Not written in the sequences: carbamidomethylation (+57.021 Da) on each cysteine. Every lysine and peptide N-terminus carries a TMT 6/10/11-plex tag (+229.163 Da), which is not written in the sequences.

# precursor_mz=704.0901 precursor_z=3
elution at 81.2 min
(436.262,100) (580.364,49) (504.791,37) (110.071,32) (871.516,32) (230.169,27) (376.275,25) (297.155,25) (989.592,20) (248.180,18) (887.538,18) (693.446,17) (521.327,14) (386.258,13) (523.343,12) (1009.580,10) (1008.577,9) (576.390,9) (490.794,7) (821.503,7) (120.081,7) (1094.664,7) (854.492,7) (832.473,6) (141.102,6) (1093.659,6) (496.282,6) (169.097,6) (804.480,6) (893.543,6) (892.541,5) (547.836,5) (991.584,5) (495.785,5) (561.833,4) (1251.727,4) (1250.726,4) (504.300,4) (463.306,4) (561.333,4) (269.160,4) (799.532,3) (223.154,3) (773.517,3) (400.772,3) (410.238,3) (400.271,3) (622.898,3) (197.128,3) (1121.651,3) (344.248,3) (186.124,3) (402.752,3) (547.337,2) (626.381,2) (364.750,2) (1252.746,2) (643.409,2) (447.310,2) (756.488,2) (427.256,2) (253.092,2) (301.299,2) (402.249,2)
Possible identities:
1) RGTVIDHIPAQIGFK (confidence 99%)
Modified residues: only the fixed ones | Chemical formula: C91[13C]8H162N24[15N]2O24 | Precursor mass error: +1.0 ppm | Matched intensity: 76% | Cleavages seen: 11 of 14 | Precursor neutral mass: 2109.248 Da | Residues whose order the peaks leave open: R1-V4
Fragment assignments:
m/z 376.275: y1
m/z 523.343: y2
m/z 580.364: y3
m/z 693.446: y4
m/z 821.503: y5
m/z 892.541: y6
m/z 989.592: y7
m/z 643.409: b4
m/z 756.488: b5
m/z 871.516: b6
m/z 436.262: b6 2+
m/z 1008.577: b7
m/z 504.791: b7 2+
m/z 1121.651: b8
m/z 561.333: b8 2+
m/z 804.480: y5-NH3
m/z 626.381: b4-NH3
m/z 854.492: b6-NH3
m/z 427.256: b6-H2O 2+
m/z 495.785: b7-H2O 2+
m/z 496.282: b7-NH3 2+
m/z 1093.659: a8
m/z 141.102: int(PA-CO)
m/z 169.097: int(PA)
m/z 253.092: int(DH)
m/z 297.155: int(PAQ)
m/z 410.238: int(IPAQ)
m/z 110.071: H immonium
m/z 120.081: F immonium
m/z 230.169: cleaved tag
m/z 561.833: b8 2+ isotope
m/z 893.543: y6 isotope
m/z 1009.580: b7 isotope
m/z 1094.664: a8 isotope

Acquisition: Cleaved with trypsin.